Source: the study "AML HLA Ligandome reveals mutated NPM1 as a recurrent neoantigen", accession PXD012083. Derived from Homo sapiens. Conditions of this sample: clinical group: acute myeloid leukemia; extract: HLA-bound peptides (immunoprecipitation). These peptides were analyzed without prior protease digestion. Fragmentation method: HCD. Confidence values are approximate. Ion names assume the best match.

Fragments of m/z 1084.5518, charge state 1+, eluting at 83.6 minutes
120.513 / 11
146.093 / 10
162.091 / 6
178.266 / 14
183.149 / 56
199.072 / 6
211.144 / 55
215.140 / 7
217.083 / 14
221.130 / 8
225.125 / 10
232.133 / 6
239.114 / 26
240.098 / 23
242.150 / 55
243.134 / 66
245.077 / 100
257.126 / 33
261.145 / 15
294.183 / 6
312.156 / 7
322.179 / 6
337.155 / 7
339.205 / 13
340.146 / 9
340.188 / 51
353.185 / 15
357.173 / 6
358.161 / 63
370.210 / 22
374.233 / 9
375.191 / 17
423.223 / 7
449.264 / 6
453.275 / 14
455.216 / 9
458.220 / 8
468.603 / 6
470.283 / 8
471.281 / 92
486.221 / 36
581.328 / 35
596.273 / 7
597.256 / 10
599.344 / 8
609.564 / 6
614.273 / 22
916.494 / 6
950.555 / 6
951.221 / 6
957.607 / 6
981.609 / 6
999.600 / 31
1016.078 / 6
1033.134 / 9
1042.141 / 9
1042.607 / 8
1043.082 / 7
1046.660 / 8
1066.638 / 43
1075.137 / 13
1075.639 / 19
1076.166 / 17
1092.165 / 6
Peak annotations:
245.077,b2
471.281,y4
243.134,y2-H2O
358.161,b3
340.188,int. PLE
486.221,b4
581.328,y5-H2O
614.273,b5
370.210,int. LQQ
261.145,y2
217.083,a2
453.275,y4-H2O
339.205,int. QPL
597.256,b5-NH3
374.233,y3
599.344,y5
596.273,b5-H2O
322.179,int. PLE-H2O
Proposed sequence: DELQQPLEL [confident, 99%]
Modifications: none | Chemical formula: C47H77N11O18 | Monoisotopic mass: 1083.5448 Da | Share of listed intensity explained: 47% | Bonds covered: 6 of 8 | Protein match: Signal transducer and activator of transcription 2 (STAT2, P52630) | Location: 704-712 | Taxon: Homo sapiens | Precursor neutral mass: 1083.545 Da